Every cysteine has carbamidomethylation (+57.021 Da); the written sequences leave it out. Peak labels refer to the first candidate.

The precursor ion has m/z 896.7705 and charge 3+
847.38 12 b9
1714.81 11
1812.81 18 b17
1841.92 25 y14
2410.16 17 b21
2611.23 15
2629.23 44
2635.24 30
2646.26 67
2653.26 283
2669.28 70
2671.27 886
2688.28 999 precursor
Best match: GGFGPGKMDSRGEHRQDRRERPY, probability 0.60

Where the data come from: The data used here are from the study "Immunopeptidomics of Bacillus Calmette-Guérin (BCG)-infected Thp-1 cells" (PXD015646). The sample: organism: Homo sapiens infected with Mycobacterium bovis BCG; strain: THP-1; material: macrophage-like cells (PMA-differentiated); treatment: infection with BCG-GFP; extract: HLA class I-bound peptides (W6/32 immunoprecipitation); fraction: pooled odd HPLC fractions. Digestion enzyme: none used. Instrument: Orbitrap Fusion Lumos.